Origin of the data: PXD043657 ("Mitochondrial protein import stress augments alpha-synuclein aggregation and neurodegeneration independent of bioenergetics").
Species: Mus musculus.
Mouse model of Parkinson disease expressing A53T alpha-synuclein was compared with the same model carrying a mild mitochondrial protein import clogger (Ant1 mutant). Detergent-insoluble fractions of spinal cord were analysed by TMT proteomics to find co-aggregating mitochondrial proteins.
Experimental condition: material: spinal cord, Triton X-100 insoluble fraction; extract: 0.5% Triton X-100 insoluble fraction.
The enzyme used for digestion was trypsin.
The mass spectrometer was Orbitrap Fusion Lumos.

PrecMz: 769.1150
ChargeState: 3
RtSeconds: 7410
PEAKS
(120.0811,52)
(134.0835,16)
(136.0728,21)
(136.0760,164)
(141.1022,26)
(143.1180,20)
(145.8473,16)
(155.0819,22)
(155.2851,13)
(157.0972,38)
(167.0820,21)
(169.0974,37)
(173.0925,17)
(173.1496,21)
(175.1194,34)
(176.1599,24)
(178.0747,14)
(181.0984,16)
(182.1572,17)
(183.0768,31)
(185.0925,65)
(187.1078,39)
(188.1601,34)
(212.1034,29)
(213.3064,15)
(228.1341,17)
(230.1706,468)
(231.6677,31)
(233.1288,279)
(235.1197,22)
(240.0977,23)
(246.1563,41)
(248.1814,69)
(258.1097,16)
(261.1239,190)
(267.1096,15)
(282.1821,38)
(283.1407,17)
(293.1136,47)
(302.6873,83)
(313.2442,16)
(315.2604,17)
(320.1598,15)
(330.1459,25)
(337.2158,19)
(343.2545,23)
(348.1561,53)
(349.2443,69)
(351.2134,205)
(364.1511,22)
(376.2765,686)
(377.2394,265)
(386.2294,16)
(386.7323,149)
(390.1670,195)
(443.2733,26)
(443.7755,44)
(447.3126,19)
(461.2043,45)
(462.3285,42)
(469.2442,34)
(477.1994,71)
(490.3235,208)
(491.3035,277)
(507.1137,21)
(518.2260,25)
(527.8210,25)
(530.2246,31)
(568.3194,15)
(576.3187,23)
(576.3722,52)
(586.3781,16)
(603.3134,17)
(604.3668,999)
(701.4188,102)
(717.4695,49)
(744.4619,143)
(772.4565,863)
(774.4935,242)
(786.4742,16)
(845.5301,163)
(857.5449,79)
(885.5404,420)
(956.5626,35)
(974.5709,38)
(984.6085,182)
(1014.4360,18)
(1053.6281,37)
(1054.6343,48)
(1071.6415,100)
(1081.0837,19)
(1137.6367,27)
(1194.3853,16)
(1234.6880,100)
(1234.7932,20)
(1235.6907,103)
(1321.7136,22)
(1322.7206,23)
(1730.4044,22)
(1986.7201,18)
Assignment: [+229.1629]-FINPAIVSPYEAGILDK[+229.1629] (almost certain)
Mods: a TMT 6/10/11-plex tag on the N-terminus and a TMT 6/10/11-plex tag on K17 | Elemental formula: C103[13C]8H175N21[15N]2O29 | Explained intensity: 84% | Bond coverage: 15 of 16 | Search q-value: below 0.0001 | Taxon: Mus musculus
Fragment ions:
376.2765  y1
491.3035  y2
246.1563  y2++
717.4695  y4
774.4935  y5
845.5301  y6
974.5709  y7
1137.6367  y8
1234.6880  y9
1321.7136  y10
377.2394  b1
490.3235  b2
604.3668  b3
701.4188  b4
772.4565  b5
885.5404  b6
984.6085  b7
1071.6415  b8
586.3781  y3-H2O
956.5626  y7-H2O
1053.6281  b8-H2O
349.2443  a1
462.3285  a2
576.3722  a3
744.4619  a5
857.5449  a6
141.1022  internal PA-CO
157.0972  internal SP-CO
167.0820  internal SP-H2O
169.0974  internal PA
185.0925  internal SP
187.1078  internal VS
212.1034  internal NP
228.1341  internal IN
233.1288  internal PY-CO
240.0977  internal EAG-H2O
258.1097  internal EAG
261.1239  internal PY
282.1821  internal PAI
283.1407  internal NPA
293.1136  internal YE
330.1459  internal SPY-H2O
348.1561  internal SPY
364.1511  internal YEA
390.1670  internal PYE
461.2043  internal PYEA
477.1994  internal SPYE
518.2260  internal PYEAG
120.0811  imm. F
136.0760  imm. Y
230.1706  whole tag
1054.6343  b8-H2O isotope
1235.6907  y9 isotope
1322.7206  y10 isotope